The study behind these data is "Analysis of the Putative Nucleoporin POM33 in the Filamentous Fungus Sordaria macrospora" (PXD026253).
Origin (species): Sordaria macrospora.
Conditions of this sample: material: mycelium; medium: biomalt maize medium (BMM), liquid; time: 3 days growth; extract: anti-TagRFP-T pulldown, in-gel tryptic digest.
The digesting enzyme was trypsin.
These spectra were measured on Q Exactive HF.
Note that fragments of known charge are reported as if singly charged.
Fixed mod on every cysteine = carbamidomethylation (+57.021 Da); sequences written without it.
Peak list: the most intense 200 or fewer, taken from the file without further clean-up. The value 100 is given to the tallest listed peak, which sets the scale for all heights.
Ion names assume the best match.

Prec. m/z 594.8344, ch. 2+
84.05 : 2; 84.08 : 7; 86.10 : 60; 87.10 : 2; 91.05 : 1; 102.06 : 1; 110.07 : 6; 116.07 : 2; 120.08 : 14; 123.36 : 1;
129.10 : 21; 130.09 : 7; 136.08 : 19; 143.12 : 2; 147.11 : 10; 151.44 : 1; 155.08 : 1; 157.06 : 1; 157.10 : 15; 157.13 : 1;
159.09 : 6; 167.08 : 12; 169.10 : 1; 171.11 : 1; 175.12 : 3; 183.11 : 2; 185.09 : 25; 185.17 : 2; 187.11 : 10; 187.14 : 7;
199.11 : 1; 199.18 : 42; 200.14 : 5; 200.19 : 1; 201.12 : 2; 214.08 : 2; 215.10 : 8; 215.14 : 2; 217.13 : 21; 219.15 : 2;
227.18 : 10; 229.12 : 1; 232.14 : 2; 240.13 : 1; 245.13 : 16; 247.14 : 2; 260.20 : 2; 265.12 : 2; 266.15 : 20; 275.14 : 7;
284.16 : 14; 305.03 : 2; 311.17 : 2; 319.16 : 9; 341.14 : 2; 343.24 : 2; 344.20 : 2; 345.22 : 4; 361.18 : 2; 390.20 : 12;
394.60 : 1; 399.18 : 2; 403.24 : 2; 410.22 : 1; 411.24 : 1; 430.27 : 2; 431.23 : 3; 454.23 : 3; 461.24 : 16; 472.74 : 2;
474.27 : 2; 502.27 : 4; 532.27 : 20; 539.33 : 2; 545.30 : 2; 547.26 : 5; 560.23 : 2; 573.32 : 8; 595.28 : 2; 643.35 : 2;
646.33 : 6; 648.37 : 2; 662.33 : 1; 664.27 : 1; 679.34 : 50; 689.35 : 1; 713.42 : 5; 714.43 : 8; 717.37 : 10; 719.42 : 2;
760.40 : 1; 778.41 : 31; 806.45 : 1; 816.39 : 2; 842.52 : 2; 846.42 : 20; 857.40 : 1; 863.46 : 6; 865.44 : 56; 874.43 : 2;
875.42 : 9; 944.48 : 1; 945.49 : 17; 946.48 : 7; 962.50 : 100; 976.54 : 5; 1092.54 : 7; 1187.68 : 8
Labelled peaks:
147.11: y1 +K
319.16: y3 +GD
390.20: y4 +A
461.24: y5 +A
532.27: y6 +A
679.34: y7 +F
778.41: y8 +V
865.44: y9 +S
962.50: y10 +P
227.18: b2 +LL
129.10: y1-H2O
130.09: y1-NH3
760.40: y8-H2O
944.48: y10-H2O
472.74: y10-H2O²⁺
199.18: a2
157.10: int PS-CO
167.08: int PS-H2O
169.10: int SV-H2O
185.09: int PS
187.11: int SV
219.15: int VF-CO
247.14: int VF
266.15: int PSV-H2O
284.16: int PSV
431.23: int PSVF
84.08: imm K-NH3
86.10: imm L/I
120.08: imm F
87.10: imm L/I 13C
200.19: a2 13C
What it could be:
#1 LLPSVFAAAGDK	secure, 99%
PTMs: none | Formula: C55H89N13O16 | Precursor error: -0.7 ppm | Bond coverage: 9 of 11 | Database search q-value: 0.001 | Species: Sordaria macrospora | Precursor neutral mass: 1187.654 Da | Residues whose order the peaks leave open: G10-D11